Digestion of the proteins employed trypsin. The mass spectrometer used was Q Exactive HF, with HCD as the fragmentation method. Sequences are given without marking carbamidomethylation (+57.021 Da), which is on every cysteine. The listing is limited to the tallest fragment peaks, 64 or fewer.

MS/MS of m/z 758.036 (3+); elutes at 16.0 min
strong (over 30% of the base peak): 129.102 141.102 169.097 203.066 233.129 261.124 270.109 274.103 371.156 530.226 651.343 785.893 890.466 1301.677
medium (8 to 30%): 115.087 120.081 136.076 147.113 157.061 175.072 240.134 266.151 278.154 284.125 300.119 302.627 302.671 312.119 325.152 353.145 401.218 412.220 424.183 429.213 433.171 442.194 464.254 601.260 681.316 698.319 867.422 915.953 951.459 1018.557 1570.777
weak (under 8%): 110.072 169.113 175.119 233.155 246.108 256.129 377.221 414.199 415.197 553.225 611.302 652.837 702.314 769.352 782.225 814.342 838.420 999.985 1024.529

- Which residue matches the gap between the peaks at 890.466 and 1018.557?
  The two peaks differ by 128.091; this matches lysine (K), residue mass 128.095.

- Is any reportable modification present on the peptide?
  No modifications to list.

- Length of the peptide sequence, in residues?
  Peptide length = 22 residues.

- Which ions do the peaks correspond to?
  - 785.893: y15²⁺
- 169.097: internal AP
- 651.343: y12²⁺
- 530.226: internal PYPGD
- 270.109: internal PGD
- 141.102: internal AP-CO
- 261.124: y2-NH3
- 203.066: b2
- 1301.677: y12
- 371.156: b4
- 890.466: y8
- 274.103: b3
- 129.102: y1-H2O
- 915.953: y17²⁺
- 442.194: b5
- 278.154: y2
- 240.134: internal APA
- 147.113: y1
- 1570.777: y15
- 136.076: immonium Y
- 429.213: internal PAPY
- 284.125: internal DAP
- 175.072: a2
- 353.145: b4-H2O
- 266.151: internal PAP
- 867.422: y16²⁺
- 464.254: y4
- 412.220: internal PGEK
- 433.171: internal YPGD
- 1018.557: y9
- 424.183: b5-H2O
- 553.225: internal PGDPGE
- 414.199: a5
- 377.221: y3
- 246.108: a3
- 415.197: internal PYPG
- 702.314: b7

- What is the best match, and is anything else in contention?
  SDAPAPYPGDPGEKPETVSVMK
Confidence in the match: 99%

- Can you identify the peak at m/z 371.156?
  m/z 371.156 = b4; the first 4 residues (SDAP), charge 1+.

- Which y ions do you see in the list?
  y1, y2, y3, y4, y8, y9, y12, y15, y16 and y17.